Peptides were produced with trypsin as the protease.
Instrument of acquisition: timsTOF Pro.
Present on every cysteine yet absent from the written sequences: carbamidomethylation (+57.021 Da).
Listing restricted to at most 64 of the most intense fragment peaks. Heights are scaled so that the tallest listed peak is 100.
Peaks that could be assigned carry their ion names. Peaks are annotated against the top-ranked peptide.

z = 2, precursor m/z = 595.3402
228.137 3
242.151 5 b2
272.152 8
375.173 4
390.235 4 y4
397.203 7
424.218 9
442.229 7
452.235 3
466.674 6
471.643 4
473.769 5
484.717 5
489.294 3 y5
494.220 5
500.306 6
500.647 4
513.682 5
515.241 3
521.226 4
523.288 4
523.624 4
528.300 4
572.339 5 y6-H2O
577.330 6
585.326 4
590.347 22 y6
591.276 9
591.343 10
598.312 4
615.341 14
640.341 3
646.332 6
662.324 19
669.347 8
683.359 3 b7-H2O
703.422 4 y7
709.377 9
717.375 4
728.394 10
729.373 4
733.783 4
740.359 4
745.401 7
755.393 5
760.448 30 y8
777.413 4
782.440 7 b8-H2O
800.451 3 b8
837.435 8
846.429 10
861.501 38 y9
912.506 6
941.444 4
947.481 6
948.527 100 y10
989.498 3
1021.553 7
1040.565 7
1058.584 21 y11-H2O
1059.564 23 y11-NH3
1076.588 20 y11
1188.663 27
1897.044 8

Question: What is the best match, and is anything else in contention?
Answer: {"IQSTGITVSVGK": 0.99}